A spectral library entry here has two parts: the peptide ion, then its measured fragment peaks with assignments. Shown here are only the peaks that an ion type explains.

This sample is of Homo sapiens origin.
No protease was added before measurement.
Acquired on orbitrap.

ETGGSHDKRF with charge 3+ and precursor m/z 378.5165
(903.442,100) (y8)
(702.358,20) (y5)
(846.421,18) (y7)
(450.282,17) (y3)
(885.430,12) (y8-H2O)
(565.308,10) (y4)
(395.204,9) (y6++)
(1004.492,8) (y9)
(213.088,5) (b2-H2O)
(110.072,4) (immonium H)
(102.056,4) (a1)
(986.469,4) (y9-H2O)
(414.709,2) (y7-H2O++)
(120.081,2) (immonium F)
(322.183,2) (y2)
(203.100,2) (a2)
(283.153,1) (y4++)
(301.816,1) (y8+++)
(115.050,1) (internal GG)
(225.097,1) (internal SH)
(159.075,1) (internal TG)
Match probability: 0.99

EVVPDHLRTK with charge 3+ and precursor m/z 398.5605
(866.480,100) (y7)
(654.406,47) (y5)
(848.475,26) (y7-H2O)
(769.431,25) (y6)
(965.554,18) (y8)
(517.348,9) (y4)
(201.123,8) (a2)
(110.072,6) (immonium H)
(129.102,6) (y1-H2O)
(86.097,5) (immonium L/I)
(213.087,5) (internal PD)
(289.499,5) (y7+++)
(84.044,4) (immonium E-H2O)
(84.081,4) (immonium K-NH3)
(185.093,4) (internal PD-CO)
(350.146,3) (internal PDH)
(211.108,3) (b2-H2O)
(130.086,3) (y1-NH3)
(102.055,3) (a1)
(404.266,2) (y3)
(376.214,2) (y6-H2O++)
(752.415,2) (y6-NH3)
(229.118,2) (b2)
(636.385,1) (y5-H2O)
(248.161,1) (y2)
(310.174,1) (b3-H2O)
(947.534,1) (y8-H2O)
(112.088,1) (immonium R-NH3)
(147.113,1) (y1)
(751.416,1) (y6-H2O)
(253.093,1) (internal DH)
Match probability: 0.99

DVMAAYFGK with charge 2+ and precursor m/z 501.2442
(187.108,100) (a2)
(72.082,44) (immonium V)
(129.103,40) (y1-H2O)
(656.340,34) (y6)
(787.382,28) (y7)
(215.103,26) (b2)
(585.305,24) (y5)
(351.204,23) (y3)
(104.054,22) (immonium M)
(84.081,22) (immonium K-NH3)
(120.081,17) (immonium F)
(204.135,17) (y2)
(514.264,8) (y4)
(306.146,7) (internal AAY)
(147.113,6) (y1)
(136.076,6) (immonium Y)
Match probability: 0.99

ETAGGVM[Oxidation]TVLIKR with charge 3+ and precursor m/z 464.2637
(1089.647,100) (y10)
(876.532,89) (y7)
(812.537,62) (y7-CH4SO)
(729.499,61) (y6)
(529.383,57) (y4)
(1025.653,56) (y10-CH4SO)
(1032.626,36) (y9)
(1160.678,35) (y11)
(628.452,25) (y5)
(175.120,25) (y1)
(975.605,22) (y8)
(129.102,21) (internal GV-CO)
(1096.688,19) (y11-CH4SO)
(416.299,18) (y3)
(968.624,17) (y9-CH4SO)
(711.488,15) (y6-H2O)
(213.087,14) (b2-H2O)
(1071.629,13) (y10-H2O)
(303.215,12) (y2)
(214.119,11) (internal GGV)
(203.103,10) (a2)
(145.097,8) (internal TA-CO)
(284.125,8) (b3-H2O)
(102.056,7) (a1)
(157.097,7) (internal GV)
(129.066,7) (internal AG)
(186.087,5) (internal AGG)
(101.071,5) (internal AG-CO)
(361.154,5) (internal GGVM[Oxidation])
(341.149,5) (b4-H2O)
(231.098,4) (b2)
(173.093,4) (internal TA)
(173.128,4) (internal TV-CO)
(249.090,3) (internal M[Oxidation]T)
(365.253,3) (y6++)
(265.194,3) (y4++)
(201.124,3) (internal TV)
(183.113,3) (internal TV-H2O)
(304.132,3) (internal GVM[Oxidation])
Match probability: 0.99

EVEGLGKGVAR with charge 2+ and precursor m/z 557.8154
(1114.625,100) (parent)
(886.512,32) (y9)
(757.470,22) (y8)
(587.364,19) (y6)
(201.124,17) (a2)
(868.508,9) (y9-H2O)
(402.247,8) (y4)
(229.118,7) (b2)
(985.586,6) (y10)
(175.120,6) (y1)
(211.108,5) (b2-H2O)
(86.097,4) (immonium L/I)
(102.055,4) (a1)
(187.071,4) (internal EG)
(397.171,3) (b4-H2O)
(700.449,3) (y7)
(530.342,3) (y5)
(549.308,3) (parent-NH3++)
(186.124,2) (internal GK)
(340.151,2) (b3-H2O)
(84.044,2) (immonium E-H2O)
(246.157,2) (y2)
(84.081,1) (immonium K-NH3)
(112.088,1) (immonium R-NH3)
(415.182,1) (b4)
Match probability: 0.99

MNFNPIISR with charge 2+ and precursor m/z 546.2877
(585.373,100) (y5)
(846.485,52) (y7)
(104.053,40) (immonium M)
(246.091,38) (b2)
(699.416,35) (y6)
(960.526,15) (y8)
(120.081,14) (immonium F)
(86.097,13) (immonium L/I)
(173.129,10) (internal IS-CO)
(175.119,8) (y1)
(201.124,8) (internal IS)
(229.065,8) (b2-NH3)
(375.236,7) (y3)
(262.119,7) (internal NF)
(262.151,6) (y2)
(393.161,6) (b3)
(234.124,5) (internal NF-CO)
(488.322,4) (y4)
(183.150,3) (internal PI-CO)
(211.145,3) (internal PI)
(568.345,3) (y5-NH3)
(87.057,2) (immonium N)
(376.131,2) (b3-NH3)
(358.211,2) (y3-NH3)
(682.393,2) (y6-NH3)
(325.187,1) (internal NPI)
(490.175,1) (b4-NH3)
(324.227,1) (internal PII)
Match probability: 0.99